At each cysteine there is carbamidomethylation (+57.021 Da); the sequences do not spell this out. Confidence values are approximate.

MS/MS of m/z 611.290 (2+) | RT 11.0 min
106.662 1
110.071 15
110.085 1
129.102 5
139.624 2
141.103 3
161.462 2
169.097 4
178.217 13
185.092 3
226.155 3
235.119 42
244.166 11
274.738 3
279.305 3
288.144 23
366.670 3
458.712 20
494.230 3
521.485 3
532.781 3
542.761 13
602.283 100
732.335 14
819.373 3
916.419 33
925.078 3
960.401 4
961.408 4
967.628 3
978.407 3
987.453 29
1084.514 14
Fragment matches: immonium H = 110.071, y1-H2O = 129.102, int(PA-CO) = 141.103, int(PA) = 169.097, int(PS) = 185.092, y2-H2O = 226.155, b2 = 235.119, y2 = 244.166, b3-H2O = 288.144, y7(2+) = 366.670, y9(2+) = 458.712, y10(2+) = 494.230, y11(2+) = 542.761, precursor-H2O(2+) = 602.283, y7 = 732.335, y8 = 819.373, y9 = 916.419, b10-H2O = 960.401, b10-H2O iso1 = 961.408, b10 = 978.407, y10 = 987.453, y11 = 1084.514
Proposed peptide: HPAPSPGSCSPK (confident)
Chemical formula: C51H80N16O17S; Monoisotopic mass: 1220.5608 Da; Matched intensity: 90%; Bonds covered: 6 of 11; Neutral mass: 1220.565 Da; Order not shown by the fragments: P6-S10, P11-K12

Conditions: The peptide ions were fragmented by HCD; the mass spectrometer was Orbitrap Fusion ETD. The sample consists of synthetic peptides.